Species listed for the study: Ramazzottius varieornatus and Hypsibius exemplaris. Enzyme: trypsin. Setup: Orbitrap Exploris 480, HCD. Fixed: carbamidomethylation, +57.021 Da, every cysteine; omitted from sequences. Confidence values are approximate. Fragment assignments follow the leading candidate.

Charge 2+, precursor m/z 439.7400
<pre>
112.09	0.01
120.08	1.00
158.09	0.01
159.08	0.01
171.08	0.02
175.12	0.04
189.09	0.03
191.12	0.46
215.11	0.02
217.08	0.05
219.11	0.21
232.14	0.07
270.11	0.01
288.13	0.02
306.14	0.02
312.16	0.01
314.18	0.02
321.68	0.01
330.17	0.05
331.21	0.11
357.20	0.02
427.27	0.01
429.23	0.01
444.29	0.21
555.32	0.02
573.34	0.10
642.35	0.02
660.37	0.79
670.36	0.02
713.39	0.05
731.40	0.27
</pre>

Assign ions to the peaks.
y1 +R	175.12
y2 +G	232.14
y3 +V	331.21
y4 +L	444.29
y5 +E	573.34
y6 +S	660.37
y7 +A	731.40
b2 +FA	219.11
b3 +S	306.14
y1-NH3	158.09
y2-NH3	215.11
y3-NH3	314.18
y4-NH3	427.27
y5-H2O	555.32
y6-H2O	642.35
y6-H2O^2	321.68
y7-H2O	713.39
y7-H2O^2	357.20
a2	191.12
int AS	159.08
int SE-CO	189.09
int SE	217.08
int SEL-H2O	312.16
int SEL	330.17
int SELV	429.23
imm(R-NH3)	112.09
imm(F)	120.08

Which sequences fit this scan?
FASELVGR
Confidence: 99%
Could also be: none close

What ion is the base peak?
For m/z 120.08, the assignment is imm(F): the immonium ion of phenylalanine.

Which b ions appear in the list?
b2 and b3.